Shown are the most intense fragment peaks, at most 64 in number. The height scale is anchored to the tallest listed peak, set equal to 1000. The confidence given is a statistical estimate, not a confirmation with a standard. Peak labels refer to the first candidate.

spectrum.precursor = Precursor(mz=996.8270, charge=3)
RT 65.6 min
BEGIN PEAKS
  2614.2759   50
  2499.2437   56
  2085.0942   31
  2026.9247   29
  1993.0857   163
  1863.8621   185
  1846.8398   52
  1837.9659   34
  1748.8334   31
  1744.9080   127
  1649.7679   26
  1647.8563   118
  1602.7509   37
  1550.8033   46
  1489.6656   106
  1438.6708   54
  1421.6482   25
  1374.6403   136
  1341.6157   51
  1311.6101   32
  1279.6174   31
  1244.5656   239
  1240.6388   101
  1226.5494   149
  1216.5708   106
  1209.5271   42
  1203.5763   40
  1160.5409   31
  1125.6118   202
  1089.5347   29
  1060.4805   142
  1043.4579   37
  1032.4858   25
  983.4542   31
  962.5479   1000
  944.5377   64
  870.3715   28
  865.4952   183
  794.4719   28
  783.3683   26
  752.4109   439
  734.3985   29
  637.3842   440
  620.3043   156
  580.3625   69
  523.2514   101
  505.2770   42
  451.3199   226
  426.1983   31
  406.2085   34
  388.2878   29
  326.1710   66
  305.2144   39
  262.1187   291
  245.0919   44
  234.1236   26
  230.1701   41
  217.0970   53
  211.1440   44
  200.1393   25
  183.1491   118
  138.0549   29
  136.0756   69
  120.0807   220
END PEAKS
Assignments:
962.5479  y6
637.3842  y3
752.4109  y4
262.1187  b2
1244.5656  b11
451.3199  y1
120.0807  imm. F
1125.6118  y7
1863.8621  b17
865.4952  y5
620.3043  int PPPNVD
1226.5494  b11-H2O
1060.4805  b9
1744.9080  y13
183.1491  int PL-CO
1647.8563  y12
1216.5708  a11
523.2514  int PPNVD
1240.6388  y8
580.3625  y2
136.0756  imm. Y
326.1710  int PLD
944.5377  y6-H2O
2499.2437  y20
1438.6708  b13
1846.8398  b17-NH3
1341.6157  b12
2614.2759  y21
1550.8033  y11
245.0919  b2-NH3
211.1440  int PL
505.2770  int PPPNV
305.2144  whole tag
1043.4579  b9-NH3
406.2085  int PPPN
1748.8334  b16
2085.0942  y16
426.1983  int PNVD
2026.9247  b18
734.3985  y4-H2O
1649.7679  b15
234.1236  a2
1421.6482  b13-NH3
1032.4858  a9
Candidate: FNIDGNNERPSPPPNVDYPLDGEK[+304.2071] (prob. 99%)
PTMs: a TMTpro tag on K24
Elemental formula: C125[13C]7H199N33[15N]2O44
Precursor error: +0.2 ppm
Matched intensity: 85%
Bond coverage: 17 of 23
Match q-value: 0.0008
Protein: Actin related protein 10 (Actr10, A0A8I6A8R4)
Species: Rattus norvegicus

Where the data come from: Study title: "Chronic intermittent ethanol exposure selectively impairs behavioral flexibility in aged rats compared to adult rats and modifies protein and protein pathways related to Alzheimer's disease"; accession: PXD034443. Organism(s): Rattus norvegicus. Sample conditions: material: hippocampus; time: young adult (8 weeks old at start); tmt mix: ethanol gavage and water gavage rats; fraction: 10. Peptides were produced with trypsin as the protease. Measured on Q Exactive HF.